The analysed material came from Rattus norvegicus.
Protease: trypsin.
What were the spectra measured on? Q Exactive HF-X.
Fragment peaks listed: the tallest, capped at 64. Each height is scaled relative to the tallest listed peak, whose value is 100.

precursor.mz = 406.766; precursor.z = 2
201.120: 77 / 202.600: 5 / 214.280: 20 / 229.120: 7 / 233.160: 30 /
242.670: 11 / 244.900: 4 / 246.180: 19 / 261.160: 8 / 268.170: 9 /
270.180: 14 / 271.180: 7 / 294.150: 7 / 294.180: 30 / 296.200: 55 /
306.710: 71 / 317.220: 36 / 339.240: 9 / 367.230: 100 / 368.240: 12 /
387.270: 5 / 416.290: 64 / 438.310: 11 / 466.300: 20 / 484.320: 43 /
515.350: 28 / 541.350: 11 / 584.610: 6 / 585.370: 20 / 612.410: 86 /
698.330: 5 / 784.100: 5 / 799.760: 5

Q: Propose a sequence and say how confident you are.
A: SLPVVAVK
Match probability: 99%

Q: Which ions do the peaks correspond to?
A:
m/z 246.180: y2
m/z 317.220: y3
m/z 416.290: y4
m/z 515.350: y5
m/z 612.410: y6
m/z 306.710: y6++
m/z 201.120: b2
m/z 270.180: a3
m/z 296.200: int PVV

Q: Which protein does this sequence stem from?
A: Alpha-1-inhibitor 3 (A1i3, P14046), residues 705 to 712; number of other genes with the same peptide: 1.

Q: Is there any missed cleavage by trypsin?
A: No site was missed.

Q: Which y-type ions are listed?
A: y2, y3, y4, y5 and y6.

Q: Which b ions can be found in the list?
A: b2.